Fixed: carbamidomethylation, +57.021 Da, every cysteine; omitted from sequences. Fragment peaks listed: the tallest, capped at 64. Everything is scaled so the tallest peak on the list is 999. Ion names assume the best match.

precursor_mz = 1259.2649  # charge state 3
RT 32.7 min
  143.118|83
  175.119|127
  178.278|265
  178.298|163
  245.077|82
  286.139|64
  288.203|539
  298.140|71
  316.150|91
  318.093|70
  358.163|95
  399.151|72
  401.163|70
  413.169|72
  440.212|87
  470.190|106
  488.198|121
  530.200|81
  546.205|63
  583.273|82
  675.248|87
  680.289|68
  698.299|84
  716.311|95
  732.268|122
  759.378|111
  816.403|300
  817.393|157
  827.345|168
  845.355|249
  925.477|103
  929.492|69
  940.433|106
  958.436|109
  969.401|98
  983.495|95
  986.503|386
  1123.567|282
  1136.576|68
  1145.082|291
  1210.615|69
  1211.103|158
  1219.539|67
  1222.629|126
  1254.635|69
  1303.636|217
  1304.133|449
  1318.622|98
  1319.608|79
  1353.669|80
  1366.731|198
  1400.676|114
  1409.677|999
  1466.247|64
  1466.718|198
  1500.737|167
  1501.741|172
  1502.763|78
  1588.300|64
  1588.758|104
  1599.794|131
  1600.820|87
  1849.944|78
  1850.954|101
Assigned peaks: {"a2": 143.118, "y1": 175.119, "internal DE": 245.077, "b3": 286.139, "y2": 288.203, "internal DSL-H2O": 298.140, "internal DSL": 316.150, "internal DDS": 318.093, "internal LDE": 358.163, "internal PDGE": 399.151, "b4": 401.163, "internal PQVD": 440.212, "b5-H2O": 470.190, "b5": 488.198, "b6-H2O": 583.273, "b7-H2O": 698.299, "b7": 716.311, "y6": 759.378, "y7": 816.403, "b8-H2O": 827.345, "b8": 845.355, "y16^2": 925.477, "y8": 929.492, "b9-H2O": 940.433, "b9": 958.436, "y9": 986.503, "y10": 1123.567, "y20-NH3^2": 1136.576, "y20^2": 1145.082, "y21^2": 1210.615, "y11": 1222.629, "y23^2": 1303.636, "y23^2 iso1": 1304.133, "b24-NH3^2": 1318.622, "y12": 1353.669, "y25-H2O^2": 1400.676, "y25^2": 1409.677, "y26^2": 1466.247, "y13": 1500.737, "y13 iso1": 1501.741, "y14": 1599.794, "y16": 1849.944, "y16 iso1": 1850.954}
Putative peptide: GIDDSLDEIPDGEMPQVDHLVFMVHGIGPVCDLR
Reliability: confident, 99%
PTMs: only the fixed ones; Precursor mass error: +1.0 ppm; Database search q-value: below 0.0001; Protein: SEC23-interacting protein (Sec23ip, Q6NZC7); Location: 423-456; Taxon: Mus musculus

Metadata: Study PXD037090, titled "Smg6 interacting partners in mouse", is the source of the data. Species sampled: Mus musculus. Conditions of this sample: material: chromatoid body from testis; genotype: Smg6 germ-cell conditional knockout (Ngn3-Cre); extract: DDX4 immunoprecipitation (chromatoid body isolation). The protease used was trypsin. Tandem mass spectra were obtained on LTQ Orbitrap Elite by means of HCD fragmentation.